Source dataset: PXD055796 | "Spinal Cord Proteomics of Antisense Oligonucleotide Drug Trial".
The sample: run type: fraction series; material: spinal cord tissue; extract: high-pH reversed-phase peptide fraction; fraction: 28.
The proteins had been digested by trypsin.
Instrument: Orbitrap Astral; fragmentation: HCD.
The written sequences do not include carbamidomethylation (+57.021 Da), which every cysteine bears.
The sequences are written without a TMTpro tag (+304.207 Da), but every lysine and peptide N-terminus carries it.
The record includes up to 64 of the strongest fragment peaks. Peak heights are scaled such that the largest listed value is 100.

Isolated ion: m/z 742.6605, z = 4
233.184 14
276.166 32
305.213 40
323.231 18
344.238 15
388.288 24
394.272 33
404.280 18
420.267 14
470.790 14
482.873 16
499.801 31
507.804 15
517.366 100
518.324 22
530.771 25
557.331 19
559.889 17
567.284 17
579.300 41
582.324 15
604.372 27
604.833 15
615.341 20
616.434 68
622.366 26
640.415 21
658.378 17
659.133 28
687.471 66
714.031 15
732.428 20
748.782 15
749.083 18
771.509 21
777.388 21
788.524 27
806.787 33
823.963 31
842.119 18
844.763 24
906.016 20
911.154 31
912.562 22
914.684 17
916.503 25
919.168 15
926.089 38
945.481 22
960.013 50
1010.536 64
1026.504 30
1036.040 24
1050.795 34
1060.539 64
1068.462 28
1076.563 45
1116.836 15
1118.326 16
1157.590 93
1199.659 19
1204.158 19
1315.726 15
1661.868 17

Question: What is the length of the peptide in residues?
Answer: The peptide has 22 residues.

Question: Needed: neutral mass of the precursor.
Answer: 2966.613 Da [(m/z − 1.00728) × 4].

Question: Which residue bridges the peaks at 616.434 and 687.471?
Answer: The match is alanine (A): gap 71.037, residue mass 71.037.

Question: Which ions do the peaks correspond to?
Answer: y2 = 276.166, intact tag = 305.213, b1 = 404.280, b2 = 517.366, y9^2 = 530.771, y10^2 = 579.300, int(NGK) = 604.372, b3 = 616.434, b4 = 687.471, y6 = 777.388, b5 = 788.524, y12^2 = 823.963, b12^2 = 906.016, y14^2 = 916.503, y8-H2O = 945.481, y15^2 = 960.013, y16^2 = 1010.536, y9 = 1060.539, y10 = 1157.590

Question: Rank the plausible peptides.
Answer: VLVATCTSANGKPPSVVSWETR 99%

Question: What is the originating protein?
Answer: Nectin-1 (NECTIN1, Q15223), residues 167 to 188.

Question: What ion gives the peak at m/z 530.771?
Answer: m/z: 530.771 | Ion: y9^2 | Description: the last 9 residues (PSVVSWETR), charge 2+